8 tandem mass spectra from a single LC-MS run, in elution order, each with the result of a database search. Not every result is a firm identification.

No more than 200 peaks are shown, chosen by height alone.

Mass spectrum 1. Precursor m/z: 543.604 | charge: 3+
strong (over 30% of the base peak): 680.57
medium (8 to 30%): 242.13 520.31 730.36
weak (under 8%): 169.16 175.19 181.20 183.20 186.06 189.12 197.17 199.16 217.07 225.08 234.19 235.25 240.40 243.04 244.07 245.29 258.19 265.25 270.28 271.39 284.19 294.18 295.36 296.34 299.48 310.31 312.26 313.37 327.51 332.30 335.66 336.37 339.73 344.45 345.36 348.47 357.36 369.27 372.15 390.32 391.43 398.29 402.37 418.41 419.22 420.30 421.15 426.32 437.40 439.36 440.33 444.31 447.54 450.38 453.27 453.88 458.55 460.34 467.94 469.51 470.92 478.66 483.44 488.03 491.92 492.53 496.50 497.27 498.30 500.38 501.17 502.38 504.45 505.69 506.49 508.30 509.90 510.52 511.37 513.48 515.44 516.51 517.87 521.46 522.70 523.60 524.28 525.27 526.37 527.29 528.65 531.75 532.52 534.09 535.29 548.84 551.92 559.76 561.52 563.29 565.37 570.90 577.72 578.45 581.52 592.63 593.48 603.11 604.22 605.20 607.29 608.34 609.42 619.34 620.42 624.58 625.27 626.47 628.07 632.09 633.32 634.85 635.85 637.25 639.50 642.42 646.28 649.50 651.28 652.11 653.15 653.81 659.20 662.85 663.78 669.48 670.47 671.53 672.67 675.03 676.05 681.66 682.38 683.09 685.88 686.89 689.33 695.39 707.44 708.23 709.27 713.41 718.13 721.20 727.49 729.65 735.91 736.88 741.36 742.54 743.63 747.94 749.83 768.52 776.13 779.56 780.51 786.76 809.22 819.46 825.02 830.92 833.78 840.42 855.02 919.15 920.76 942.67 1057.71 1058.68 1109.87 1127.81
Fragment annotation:
419.22 y4
520.31 y5 +T
619.34 y6 +V
593.48 y10²⁺
680.57 y12²⁺ +SS
270.28 b2 +(cam)-IV
671.53 y12-H2O²⁺
670.47 b6-NH3
242.13 a2
420.30 y4 iso1
620.42 y6 iso1
Proposed sequence: (cam)-IVSSKDYC(cam)VTANSK (favoured, 80%)

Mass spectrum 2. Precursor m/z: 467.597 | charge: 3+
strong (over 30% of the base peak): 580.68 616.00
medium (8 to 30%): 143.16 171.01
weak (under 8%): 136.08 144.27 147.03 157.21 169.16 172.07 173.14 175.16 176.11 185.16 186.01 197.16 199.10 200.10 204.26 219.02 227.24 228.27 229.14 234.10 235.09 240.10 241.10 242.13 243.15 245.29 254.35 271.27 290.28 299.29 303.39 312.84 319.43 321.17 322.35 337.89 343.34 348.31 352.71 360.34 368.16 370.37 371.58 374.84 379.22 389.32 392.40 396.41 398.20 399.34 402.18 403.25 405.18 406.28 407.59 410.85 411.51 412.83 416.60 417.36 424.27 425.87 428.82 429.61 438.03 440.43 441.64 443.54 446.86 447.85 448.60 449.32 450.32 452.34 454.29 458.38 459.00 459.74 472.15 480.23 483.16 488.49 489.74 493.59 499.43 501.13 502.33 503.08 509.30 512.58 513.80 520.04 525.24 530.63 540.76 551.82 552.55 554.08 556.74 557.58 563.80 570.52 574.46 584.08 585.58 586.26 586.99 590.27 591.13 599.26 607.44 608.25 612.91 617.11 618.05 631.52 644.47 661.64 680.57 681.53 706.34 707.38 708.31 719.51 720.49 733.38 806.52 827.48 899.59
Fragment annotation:
502.33 y8²⁺
551.82 y9²⁺ +V
580.68 y10²⁺ +G
616.00 y11²⁺ +A
171.01 b2 +GL
242.13 b3 +A
398.20 b5 +GV
143.16 a2
399.34 b5 iso1
Proposed sequence: GLAGVENVSELK(cam)K (outside chance, 15%) or GLAGVE(cam)NVSELKK (outside chance, 15%) or GLAGVENVSE(cam)LKK (outside chance, 5%)
The site of the modification is ambiguous.

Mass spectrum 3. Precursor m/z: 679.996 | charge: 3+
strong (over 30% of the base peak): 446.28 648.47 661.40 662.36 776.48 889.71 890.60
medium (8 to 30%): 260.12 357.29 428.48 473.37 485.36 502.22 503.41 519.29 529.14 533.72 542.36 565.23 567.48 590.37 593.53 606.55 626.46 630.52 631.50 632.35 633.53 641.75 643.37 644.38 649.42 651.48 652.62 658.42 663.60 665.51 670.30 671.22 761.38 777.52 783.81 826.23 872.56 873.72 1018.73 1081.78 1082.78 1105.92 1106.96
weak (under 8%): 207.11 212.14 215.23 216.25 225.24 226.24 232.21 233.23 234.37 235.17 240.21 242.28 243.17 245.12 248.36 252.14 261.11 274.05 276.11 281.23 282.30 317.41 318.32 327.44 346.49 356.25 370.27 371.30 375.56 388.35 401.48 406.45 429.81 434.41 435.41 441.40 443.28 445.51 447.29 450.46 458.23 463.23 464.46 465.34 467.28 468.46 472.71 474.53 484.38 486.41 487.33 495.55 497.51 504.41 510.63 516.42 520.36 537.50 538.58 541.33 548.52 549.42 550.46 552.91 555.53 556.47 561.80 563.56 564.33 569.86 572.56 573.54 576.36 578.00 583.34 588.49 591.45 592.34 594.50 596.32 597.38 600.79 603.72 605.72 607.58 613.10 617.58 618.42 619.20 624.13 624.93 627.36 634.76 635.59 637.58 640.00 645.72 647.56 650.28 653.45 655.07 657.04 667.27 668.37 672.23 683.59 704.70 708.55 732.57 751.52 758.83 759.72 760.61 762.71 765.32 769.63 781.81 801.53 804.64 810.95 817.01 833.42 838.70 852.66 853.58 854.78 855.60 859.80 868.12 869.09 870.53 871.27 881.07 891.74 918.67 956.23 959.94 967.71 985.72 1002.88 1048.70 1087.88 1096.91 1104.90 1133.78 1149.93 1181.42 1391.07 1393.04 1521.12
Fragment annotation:
519.29 y4
648.47 y5 +E
776.48 y6 +Q
889.71 y7 +L
1018.73 y8 +E
632.35 b5
761.38 b6 +E
485.36 b4-H2O
260.12 b2 or y2
630.52 y10-H2O²⁺ or y5-H2O
826.23 y13²⁺ or b13²⁺
872.56 y7-NH3 or b7-NH3
520.36 y4 iso1
633.53 b5 iso1
649.42 y5 iso1
777.52 y6 iso1
Proposed sequence: (cam)-AMKDEEKMELQEMQLK (uncertain, 45%) or AMK(cam)DEEKMELQEMQLK (outside chance, 15%) or AM(cam)KDEEKMELQEMQLK (outside chance, 5%)
The site of the modification is ambiguous.

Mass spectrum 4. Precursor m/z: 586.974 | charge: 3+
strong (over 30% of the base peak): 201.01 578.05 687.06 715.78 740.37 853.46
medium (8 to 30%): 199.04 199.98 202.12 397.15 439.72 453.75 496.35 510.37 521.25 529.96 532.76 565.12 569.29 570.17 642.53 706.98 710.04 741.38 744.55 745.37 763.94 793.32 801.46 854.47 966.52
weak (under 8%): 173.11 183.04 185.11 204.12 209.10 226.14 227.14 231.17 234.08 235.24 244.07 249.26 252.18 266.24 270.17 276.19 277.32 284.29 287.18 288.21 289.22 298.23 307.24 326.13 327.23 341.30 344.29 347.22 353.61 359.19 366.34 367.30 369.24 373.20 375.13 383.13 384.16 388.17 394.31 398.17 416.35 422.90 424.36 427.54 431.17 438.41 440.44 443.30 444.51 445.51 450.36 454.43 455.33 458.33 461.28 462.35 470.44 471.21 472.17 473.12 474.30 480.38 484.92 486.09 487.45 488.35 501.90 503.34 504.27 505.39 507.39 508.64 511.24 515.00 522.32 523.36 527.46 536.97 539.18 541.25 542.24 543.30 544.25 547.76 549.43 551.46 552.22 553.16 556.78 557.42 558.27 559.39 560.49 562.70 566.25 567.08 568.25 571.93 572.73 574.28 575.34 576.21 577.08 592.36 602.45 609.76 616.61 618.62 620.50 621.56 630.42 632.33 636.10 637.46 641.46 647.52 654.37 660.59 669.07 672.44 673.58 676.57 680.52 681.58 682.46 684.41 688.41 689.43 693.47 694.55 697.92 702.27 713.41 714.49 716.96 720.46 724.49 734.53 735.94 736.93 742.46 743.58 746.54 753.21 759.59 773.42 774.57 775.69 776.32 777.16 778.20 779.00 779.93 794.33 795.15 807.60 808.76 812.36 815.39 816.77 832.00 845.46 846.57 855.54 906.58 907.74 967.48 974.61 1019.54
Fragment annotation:
740.37 y6
853.46 y7 +I
966.52 y8 +I
529.96 y14³⁺
173.11 b1 +(cam)-D
793.32 b7
397.15 b7²⁺
453.75 b8²⁺ +I
1019.54 b9 +I
510.37 b9²⁺
706.98 b12²⁺ +YDD
741.38 y6 iso1
794.33 b7 iso1
854.47 y7 iso1
967.48 y8 iso1
Proposed sequence: (cam)-DNGKHALIIYDDLSK (uncertain, 60%) or D(cam)NGKHALIIYDDLSK (outside chance, 15%) or DNGK(cam)HALIIYDDLSK (outside chance, 5%)
The site of the modification is ambiguous.
From protein: ATP synthase F(1) complex subunit alpha, mitochondrial (Atp5f1a, Q03265) | Protein's organism: Mus musculus

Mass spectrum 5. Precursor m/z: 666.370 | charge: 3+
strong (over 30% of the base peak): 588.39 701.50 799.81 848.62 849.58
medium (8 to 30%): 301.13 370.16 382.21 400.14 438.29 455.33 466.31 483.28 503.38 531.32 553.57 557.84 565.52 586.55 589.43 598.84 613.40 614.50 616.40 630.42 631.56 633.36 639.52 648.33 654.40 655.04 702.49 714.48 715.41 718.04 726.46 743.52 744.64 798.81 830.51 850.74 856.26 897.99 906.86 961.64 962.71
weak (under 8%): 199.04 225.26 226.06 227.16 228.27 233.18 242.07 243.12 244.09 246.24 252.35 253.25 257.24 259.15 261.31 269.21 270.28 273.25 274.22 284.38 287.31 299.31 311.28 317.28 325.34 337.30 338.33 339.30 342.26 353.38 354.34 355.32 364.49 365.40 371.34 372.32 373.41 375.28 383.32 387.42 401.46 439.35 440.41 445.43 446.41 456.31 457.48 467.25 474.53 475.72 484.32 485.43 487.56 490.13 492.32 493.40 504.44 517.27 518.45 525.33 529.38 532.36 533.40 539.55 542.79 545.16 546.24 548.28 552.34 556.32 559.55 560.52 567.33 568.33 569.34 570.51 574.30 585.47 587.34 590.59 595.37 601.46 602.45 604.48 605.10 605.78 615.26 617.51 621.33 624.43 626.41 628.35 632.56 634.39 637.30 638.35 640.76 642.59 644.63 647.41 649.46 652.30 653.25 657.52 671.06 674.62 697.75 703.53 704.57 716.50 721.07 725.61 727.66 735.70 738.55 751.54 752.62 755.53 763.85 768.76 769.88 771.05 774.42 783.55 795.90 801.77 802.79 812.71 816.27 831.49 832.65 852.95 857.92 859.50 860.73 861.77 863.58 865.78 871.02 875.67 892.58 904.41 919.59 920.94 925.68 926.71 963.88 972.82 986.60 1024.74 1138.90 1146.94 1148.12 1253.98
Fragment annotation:
317.28 y3 +GLK
529.38 y5 +PN(deam)
586.55 y6 +G
715.41 y7 +E
830.51 y8 +D
986.60 y10 +GV
557.84 y11²⁺ +K
714.48 y14²⁺ +SLI
799.81 y16²⁺ +GI
856.26 y17²⁺ +I
906.86 y18²⁺ +T
400.14 b4
382.21 b4-H2O
639.52 b7-H2O
716.50 y7 iso1
831.49 y8 iso1
Proposed sequence: ANTIGISLIKGVDEGPN(deam)GLK (probable, 95%)
Mods: deamidation on N17 | Molecular formula: C87H149N23O30 | Share of listed intensity explained: 17% | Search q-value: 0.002 | From protein: Glycerol-3-phosphate dehydrogenase [NAD(+)], cytoplasmic (Gpd1, P13707) | Protein's organism: Mus musculus

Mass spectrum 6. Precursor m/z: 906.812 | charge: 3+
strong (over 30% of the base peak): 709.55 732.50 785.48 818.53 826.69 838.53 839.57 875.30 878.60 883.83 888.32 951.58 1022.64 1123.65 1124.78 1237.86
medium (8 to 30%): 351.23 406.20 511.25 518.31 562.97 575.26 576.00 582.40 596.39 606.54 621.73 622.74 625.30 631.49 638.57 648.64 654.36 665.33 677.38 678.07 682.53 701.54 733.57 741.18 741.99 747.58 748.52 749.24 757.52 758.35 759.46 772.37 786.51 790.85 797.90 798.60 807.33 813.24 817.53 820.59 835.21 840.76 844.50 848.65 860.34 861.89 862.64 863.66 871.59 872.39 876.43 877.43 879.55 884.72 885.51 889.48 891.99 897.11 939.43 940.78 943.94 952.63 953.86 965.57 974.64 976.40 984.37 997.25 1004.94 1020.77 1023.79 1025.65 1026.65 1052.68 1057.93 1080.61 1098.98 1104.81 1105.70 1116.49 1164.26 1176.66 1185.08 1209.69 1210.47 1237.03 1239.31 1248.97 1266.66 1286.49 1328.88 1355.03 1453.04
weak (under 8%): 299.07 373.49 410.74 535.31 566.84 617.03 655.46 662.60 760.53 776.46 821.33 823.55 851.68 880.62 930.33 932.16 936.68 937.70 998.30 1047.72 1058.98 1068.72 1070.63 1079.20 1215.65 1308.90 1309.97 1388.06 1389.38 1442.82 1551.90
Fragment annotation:
638.57 y5
709.55 y6 +A
838.53 y7 +E
951.58 y8 +I
1022.64 y9 +A
1123.65 y10 +T
826.69 y15²⁺
1068.72 y19²⁺
351.23 b4
511.25 b5 +C(cam)
818.53 b8 +AHV
965.57 b9 +F
1266.66 b12 +TTV
677.38 b13²⁺ +S
797.90 b15²⁺ +QI
848.65 b16²⁺ +T
883.83 b17²⁺ +A
940.78 b18²⁺ +I
1104.81 b21²⁺ +EAQ
1286.49 b24²⁺ +HLL
1105.70 y10-H2O
732.50 b14-H2O²⁺
839.57 b16-H2O²⁺
952.63 y8 iso1
1023.79 y9 iso1
1124.78 y10 iso1
Proposed sequence: AAAHC(cam)AHVFTTVSQITAIEAQHLLK via the M+1 peak (probable, 85%)
Mods: carbamidomethylation on C5 | Molecular formula: C120H193N35O35S | Share of listed intensity explained: 35% | From protein: Glycogen [starch] synthase, muscle (Gys1, Q9Z1E4) | Protein's organism: Mus musculus

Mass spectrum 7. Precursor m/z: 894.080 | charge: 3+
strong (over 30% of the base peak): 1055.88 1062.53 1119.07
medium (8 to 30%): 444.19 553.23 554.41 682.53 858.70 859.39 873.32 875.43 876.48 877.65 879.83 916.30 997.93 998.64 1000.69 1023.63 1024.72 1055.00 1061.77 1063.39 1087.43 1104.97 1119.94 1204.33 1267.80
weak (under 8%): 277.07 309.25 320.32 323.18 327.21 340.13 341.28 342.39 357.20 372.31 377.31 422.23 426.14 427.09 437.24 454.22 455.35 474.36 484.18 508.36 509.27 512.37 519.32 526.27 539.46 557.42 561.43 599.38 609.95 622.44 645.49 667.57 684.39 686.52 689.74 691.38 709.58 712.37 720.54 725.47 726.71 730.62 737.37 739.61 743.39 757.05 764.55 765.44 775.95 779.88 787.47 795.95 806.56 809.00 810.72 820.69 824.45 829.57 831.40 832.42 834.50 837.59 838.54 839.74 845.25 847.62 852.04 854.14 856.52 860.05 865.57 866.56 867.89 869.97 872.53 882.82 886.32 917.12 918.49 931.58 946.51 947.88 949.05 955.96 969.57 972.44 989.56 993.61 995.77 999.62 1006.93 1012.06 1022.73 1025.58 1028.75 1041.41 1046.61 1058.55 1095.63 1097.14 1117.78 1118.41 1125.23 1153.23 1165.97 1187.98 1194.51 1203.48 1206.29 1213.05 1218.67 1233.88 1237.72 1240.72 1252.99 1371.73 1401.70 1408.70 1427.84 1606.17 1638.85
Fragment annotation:
422.23 y3 +KFK
682.53 y5 +PY
1023.63 y8 +PED
858.70 y13²⁺
916.30 y14²⁺ +D
997.93 y15²⁺ +Y
1055.88 y16²⁺ +N(deam)
1104.97 y17²⁺ +V
1267.80 b20²⁺
553.23 b5-H2O
444.19 a4
1024.72 y8 iso1
Proposed sequence: ENNNVN(deam)YDWIHWAPEDPYKFK (uncertain, 45%) or ENNNVNYDWIHWAPEDPYKFK via the M+1 peak (uncertain, 40%)
A deamidated peptide is hard to tell from a heavier isotope of the unmodified one.

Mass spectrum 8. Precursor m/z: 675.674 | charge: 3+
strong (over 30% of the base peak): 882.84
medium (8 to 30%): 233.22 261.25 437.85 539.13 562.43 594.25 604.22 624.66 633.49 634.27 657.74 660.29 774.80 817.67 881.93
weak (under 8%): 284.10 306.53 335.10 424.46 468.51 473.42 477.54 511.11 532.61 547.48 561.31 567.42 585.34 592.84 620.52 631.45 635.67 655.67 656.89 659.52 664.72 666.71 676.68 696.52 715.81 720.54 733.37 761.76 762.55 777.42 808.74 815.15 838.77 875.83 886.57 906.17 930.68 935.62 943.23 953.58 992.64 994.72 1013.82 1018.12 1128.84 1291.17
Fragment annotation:
817.67 y7
696.52 y12²⁺
882.84 y16²⁺
261.25 b2 +EM
633.49 b6
604.22 b11²⁺
233.22 a2
539.13 b10-H2O²⁺ or y9²⁺
Proposed sequence: EMSGDLEQGM(ox)LAVVKC(cam)LK via the M+1 peak (probable, 90%)
Mods: oxidation on M10 and carbamidomethylation on C16 | Molecular formula: C84H146N22O29S3 | Share of listed intensity explained: 33% | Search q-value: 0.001 | From protein: Annexin A11 (Anxa11, P97384) | Protein's organism: Mus musculus

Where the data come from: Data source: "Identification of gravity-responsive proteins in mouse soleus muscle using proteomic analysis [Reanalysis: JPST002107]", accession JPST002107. The specimen is from Mus musculus. The peptides result from digestion with trypsin. Run on LTQ Orbitrap Elite, fragmented with CID. Fragments were measured at unit resolution, so match them within 0.5 m/z.